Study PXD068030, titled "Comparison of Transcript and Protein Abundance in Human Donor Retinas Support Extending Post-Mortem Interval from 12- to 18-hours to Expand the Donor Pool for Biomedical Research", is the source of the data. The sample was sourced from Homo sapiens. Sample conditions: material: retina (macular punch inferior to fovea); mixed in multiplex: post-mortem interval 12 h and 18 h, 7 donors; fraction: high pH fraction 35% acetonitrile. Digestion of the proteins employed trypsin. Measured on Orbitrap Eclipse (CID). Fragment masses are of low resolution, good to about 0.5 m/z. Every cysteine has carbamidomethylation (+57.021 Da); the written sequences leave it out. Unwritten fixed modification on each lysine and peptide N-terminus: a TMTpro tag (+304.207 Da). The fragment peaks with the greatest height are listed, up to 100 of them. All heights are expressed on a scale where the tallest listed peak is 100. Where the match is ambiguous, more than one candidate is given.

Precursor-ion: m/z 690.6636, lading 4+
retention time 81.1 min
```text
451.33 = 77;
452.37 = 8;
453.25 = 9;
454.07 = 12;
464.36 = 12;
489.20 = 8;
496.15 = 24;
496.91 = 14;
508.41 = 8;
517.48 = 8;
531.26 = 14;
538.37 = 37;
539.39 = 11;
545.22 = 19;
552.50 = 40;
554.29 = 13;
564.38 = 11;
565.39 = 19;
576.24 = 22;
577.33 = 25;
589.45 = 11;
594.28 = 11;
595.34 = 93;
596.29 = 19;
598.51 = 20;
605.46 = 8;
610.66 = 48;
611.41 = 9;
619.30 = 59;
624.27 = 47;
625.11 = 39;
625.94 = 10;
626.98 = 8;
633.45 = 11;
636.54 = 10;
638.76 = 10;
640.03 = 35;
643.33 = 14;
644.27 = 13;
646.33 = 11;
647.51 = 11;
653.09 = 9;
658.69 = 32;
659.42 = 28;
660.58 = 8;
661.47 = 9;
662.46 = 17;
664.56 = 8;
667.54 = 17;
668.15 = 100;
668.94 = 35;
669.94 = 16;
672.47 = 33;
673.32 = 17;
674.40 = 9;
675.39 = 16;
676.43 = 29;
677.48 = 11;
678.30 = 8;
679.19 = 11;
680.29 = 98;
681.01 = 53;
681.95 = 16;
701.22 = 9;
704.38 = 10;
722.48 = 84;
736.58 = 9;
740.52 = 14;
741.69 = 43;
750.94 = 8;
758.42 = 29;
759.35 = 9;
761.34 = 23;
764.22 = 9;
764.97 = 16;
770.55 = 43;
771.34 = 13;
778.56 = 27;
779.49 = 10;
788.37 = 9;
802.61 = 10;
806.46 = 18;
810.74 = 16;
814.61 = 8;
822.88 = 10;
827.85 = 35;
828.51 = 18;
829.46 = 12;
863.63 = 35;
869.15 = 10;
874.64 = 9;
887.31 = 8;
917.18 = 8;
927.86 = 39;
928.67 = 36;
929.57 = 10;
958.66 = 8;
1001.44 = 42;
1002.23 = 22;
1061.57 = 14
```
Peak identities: 451.33: y1 +K; 538.37: y2 +S; 595.34: y3 +G; 758.42: y4 +Y; 917.18: y11^2+; 489.20: b2 +LA; 778.56: b9^2+; 827.85: b10^2+ +V; 863.63: b11^2+ +A; 1001.44: b13^2+ +EF; 577.33: y3-18; 452.37: y1 M+1; 539.39: y2 M+1; 596.29: y3 M+1; 759.35: y4 M+1
Proposed peptides:
* LAPNNLKPVVAEFYGSK - 99%
Modified residues: only the fixed ones
Elemental formula: C110[13C]21H210N24[15N]6O33
Calculated monoisotopic mass: 2758.6203 Da
Precursor mass error: +1.8 ppm
Share of listed intensity explained: 21%
Backbone bonds with an ion: 9 of 16
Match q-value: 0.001
Organism: Homo sapiens
Neutral mass: 2758.625 Da